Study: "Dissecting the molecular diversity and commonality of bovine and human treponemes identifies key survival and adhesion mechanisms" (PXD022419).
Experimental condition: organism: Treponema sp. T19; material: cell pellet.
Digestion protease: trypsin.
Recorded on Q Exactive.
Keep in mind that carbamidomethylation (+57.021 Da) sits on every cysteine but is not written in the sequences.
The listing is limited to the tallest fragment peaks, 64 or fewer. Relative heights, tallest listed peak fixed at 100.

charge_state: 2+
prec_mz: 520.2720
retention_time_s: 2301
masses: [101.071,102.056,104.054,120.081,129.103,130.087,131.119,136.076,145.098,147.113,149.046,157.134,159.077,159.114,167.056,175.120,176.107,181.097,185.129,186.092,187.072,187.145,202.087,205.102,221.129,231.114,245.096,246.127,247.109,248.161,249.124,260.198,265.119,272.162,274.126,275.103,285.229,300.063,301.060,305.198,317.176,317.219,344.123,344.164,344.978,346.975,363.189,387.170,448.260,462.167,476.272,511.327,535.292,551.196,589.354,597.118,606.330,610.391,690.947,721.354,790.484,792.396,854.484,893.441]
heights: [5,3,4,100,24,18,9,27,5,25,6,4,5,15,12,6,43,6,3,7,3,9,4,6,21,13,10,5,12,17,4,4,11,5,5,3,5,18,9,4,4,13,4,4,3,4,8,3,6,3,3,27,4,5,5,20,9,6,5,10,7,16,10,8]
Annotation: 147.113 [y1 +K], 248.161 [y2 +T], 363.189 [y3 +D], 476.272 [y4 +I], 589.354 [y5 +L], 129.103 [y1-H2O], 130.087 [y1-NH3], 275.103 [b2-H2O], 102.056 [a1], 265.119 [a2], 136.076 [imm Y]
Sequence: EYSALIDTK
Estimated probability: 99%
Modifications: none; Molecular formula: C46H74N10O17; Error: +5.9 ppm; Intensity explained: 21%; Backbone bonds with an ion: 5 of 8; Protein: Flavin-dependent thymidylate synthase (thyX, A0AA87NT72); Location: 158-166; Observed mass: 1038.529 Da
Likely co-fragmented peptide: FTADASMGIK (2+), giving 249.124 [b2], 260.198 [y2], 317.219 [y3], 448.260 [y4], 535.292 [y5], 606.330 [y6], 721.354 [y7], 792.396 [y8], 893.441 [y9]